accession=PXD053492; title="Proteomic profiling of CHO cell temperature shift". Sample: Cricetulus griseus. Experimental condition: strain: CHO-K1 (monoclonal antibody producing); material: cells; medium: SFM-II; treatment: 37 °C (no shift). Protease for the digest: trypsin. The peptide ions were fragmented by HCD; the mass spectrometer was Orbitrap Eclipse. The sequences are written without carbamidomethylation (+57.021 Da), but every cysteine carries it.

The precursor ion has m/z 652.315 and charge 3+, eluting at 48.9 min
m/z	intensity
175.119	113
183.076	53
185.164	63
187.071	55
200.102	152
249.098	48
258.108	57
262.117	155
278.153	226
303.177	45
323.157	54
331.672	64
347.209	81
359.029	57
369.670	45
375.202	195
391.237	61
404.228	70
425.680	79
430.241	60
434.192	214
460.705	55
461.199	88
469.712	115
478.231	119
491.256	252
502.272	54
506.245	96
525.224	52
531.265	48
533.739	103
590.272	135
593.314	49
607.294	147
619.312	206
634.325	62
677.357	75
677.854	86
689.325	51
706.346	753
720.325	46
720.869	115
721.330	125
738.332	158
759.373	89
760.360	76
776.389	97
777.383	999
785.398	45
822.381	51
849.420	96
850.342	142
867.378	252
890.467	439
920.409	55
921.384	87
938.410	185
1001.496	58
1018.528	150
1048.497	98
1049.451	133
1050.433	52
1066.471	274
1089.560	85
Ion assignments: 175.119 -> y1 +R, 303.177 -> y2 +Q, 502.272 -> y4 +AQ, 593.314 -> y10++, 677.357 -> y12++ +PA, 720.869 -> y13++ +S, 849.420 -> y15++ +EQ, 258.108 -> b3 +AGE, 776.389 -> y14-NH3++, 677.854 -> y12++ isotope
Proposed sequence: AGEEQSPAHAQSFLAQQR (probable)
Chemical formula: C82H127N27O29
Calculated monoisotopic mass: 1953.9293 Da
Bond coverage: 7 of 17
Precursor neutral mass: 1953.923 Da
Residues the ladder does not order: A1-E3, E4-Q5, P7-A8, H9-L14, A15-Q16